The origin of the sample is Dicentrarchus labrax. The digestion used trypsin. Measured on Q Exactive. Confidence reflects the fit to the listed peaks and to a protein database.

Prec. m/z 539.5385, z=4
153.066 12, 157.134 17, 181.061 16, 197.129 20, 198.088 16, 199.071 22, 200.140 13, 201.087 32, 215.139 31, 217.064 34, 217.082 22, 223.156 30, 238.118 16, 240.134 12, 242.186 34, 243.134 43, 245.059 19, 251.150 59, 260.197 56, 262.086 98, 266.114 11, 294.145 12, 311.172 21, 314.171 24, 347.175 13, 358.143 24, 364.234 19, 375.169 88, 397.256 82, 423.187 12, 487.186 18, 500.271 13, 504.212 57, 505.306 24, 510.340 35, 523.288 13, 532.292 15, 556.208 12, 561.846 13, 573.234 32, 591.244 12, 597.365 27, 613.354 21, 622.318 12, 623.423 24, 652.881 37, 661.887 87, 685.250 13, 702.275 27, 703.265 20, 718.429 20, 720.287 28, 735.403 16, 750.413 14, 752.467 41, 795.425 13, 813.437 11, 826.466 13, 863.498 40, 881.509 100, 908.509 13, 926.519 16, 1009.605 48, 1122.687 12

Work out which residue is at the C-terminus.
Lysine, written K.

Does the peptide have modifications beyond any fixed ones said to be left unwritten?
Yes, the following: oxidation on M1.

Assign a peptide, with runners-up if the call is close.
M[Oxidation]NLESEIEALKEELIHLK (prob. 0.99)

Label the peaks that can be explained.
b2-CH4SO: 198.088
ES-H2O internal: 199.071
EA internal: 201.087
LE-CO internal: 215.139
ES internal: 217.082
IH-CO internal: 223.156
y2-H2O: 242.186
LE internal: 243.134
b2-NH3: 245.059
IH internal: 251.150
y2: 260.197
b2: 262.086
b3-CH4SO: 311.172
IEA internal: 314.171
a3: 347.175
b3-NH3: 358.143
LIH internal: 364.234
b3: 375.169
y3: 397.256
b4-NH3: 487.186
LKEE internal: 500.271
b4: 504.212
y8^2+: 505.306
y4: 510.340
y9^2+: 561.846
b5-H2O: 573.234
b5: 591.244
y10^2+: 597.365
y5: 623.423
y11-H2O^2+: 652.881
y11^2+: 661.887
b6-H2O: 702.275
b6-NH3: 703.265
y12^2+: 718.429
b6: 720.287
y6: 752.467
y14^2+: 826.466
y7-H2O: 863.498
y7: 881.509
y8: 1009.605
y9: 1122.687

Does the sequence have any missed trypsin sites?
1: after K11.

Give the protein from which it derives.
Keratin 18a, tandem duplicate 1 (LOC127377292, A0A8P4KAR8), residues 203 to 220.